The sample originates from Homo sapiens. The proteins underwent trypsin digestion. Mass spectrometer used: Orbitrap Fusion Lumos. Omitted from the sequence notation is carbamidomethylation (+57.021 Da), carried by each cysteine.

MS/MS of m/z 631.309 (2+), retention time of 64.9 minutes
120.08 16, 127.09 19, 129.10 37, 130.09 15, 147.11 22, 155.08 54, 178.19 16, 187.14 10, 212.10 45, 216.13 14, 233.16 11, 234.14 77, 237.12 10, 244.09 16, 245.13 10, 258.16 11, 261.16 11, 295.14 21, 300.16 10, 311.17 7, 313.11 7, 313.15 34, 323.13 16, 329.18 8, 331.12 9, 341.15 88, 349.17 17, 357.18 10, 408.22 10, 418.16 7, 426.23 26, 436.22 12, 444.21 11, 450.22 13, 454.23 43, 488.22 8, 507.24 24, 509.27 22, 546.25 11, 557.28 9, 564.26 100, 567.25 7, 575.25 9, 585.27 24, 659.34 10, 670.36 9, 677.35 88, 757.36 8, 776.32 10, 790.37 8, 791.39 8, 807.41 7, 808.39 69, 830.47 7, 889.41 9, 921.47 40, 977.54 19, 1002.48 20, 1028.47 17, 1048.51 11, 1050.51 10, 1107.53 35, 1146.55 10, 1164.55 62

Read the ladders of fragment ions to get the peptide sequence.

The precursor ion at m/z 631.309 carries charge 2+, so its neutral mass is 1260.603 Da.

y ions, from the C-terminus, starting at water plus a proton (19.018):
y1 147.11: +128.09 = K
y2 234.14: +87.03 = S
y3 349.17: +115.03 = D
y4 450.22: +101.05 = T
y5 507.24: +57.02 = G
y6 564.26: +57.02 = G
y7 677.35: +113.09 = L/I
y8 808.39: +131.04 = M
y9 921.47: +113.08 = L/I
y10 1050.51: +129.04 = E
y11 1107.53: +57.02 = G
y12 1164.55: +57.02 = G
Delta mass, final y ion to intact peptide (MH+): 97.06 = P

b ladder from the N-terminus, baseline proton = 1.007:
b2 155.08: +154.07 = a gap consistent with G + P
b3 212.10: +57.02 = G
b4 341.15: +129.05 = E
b5 454.23: +113.08 = L/I
b6 585.27: +131.04 = M
b? 1028.47: +443.20 = a gap that this step does not resolve
From the last b ion up to MH+ less water: 215.13 = a gap consistent with K + S

matched_peptide = PGGELMLGGTDSK; calculated_mass = 1260.602 Da. The ladders do not distinguish L from I.

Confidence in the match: near certain, 99%
Interpreted peaks: a2 (127.09); y1-H2O (129.10); y1-NH3 (130.09); y1 (147.11); b2 (155.08); b3 (212.10); y2-H2O (216.13); y2 (234.14); internal GGE (244.09); internal LM (245.13); internal GEL (300.16); a4 (313.15); b4-H2O (323.13); internal LGGT (329.18); internal GGTD (331.12); b4 (341.15); y3 (349.17); internal GGEL (357.18); a5 (426.23); b5-H2O (436.22); y4 (450.22); b5 (454.23); y5 (507.24); y6-H2O (546.25); y6 (564.26); b6-H2O (567.25); b6 (585.27); y7-H2O (659.34); y7 (677.35); y8-H2O (790.37); y8 (808.39); y9 (921.47); b11 (1028.47); y10 (1050.51); y11 (1107.53); y12-H2O (1146.55); y12 (1164.55)